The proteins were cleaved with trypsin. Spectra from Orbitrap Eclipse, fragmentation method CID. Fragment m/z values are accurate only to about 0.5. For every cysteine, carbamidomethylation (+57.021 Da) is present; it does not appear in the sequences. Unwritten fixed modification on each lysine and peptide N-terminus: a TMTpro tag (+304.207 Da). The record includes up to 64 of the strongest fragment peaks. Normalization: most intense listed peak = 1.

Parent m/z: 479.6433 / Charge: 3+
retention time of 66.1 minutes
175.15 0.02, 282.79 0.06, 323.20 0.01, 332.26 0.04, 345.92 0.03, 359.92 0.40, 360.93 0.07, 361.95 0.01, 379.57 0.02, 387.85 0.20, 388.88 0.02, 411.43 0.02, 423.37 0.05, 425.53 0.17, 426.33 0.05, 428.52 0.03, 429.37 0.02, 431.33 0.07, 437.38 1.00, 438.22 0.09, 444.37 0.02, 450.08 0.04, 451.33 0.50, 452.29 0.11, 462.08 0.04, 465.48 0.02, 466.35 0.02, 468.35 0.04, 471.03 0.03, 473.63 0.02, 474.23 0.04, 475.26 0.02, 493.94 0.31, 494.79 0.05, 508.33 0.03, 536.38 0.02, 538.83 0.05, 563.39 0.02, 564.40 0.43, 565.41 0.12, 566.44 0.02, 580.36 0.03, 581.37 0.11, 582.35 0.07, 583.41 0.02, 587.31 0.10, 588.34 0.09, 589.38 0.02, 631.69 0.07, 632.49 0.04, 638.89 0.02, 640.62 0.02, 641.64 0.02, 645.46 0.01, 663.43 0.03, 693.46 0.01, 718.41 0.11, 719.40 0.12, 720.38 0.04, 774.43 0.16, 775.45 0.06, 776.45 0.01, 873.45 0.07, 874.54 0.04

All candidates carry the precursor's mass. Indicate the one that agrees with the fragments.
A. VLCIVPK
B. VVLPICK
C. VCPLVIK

The answer is C. b and y ions matched to peaks: 1 for A, 2 for B and 10 for C.

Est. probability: 0.98
Assignments: 332.26 y3++, 387.85 b4++, 437.38 b5++ or y5++, 451.33 y1+, 452.29 y1+ iso1, 493.94 b6++, 564.40 y2+, 565.41 y2+ iso1, 663.43 y3+, 774.43 b4+, 775.45 b4+ iso1, 873.45 b5+, 874.54 b5+ iso1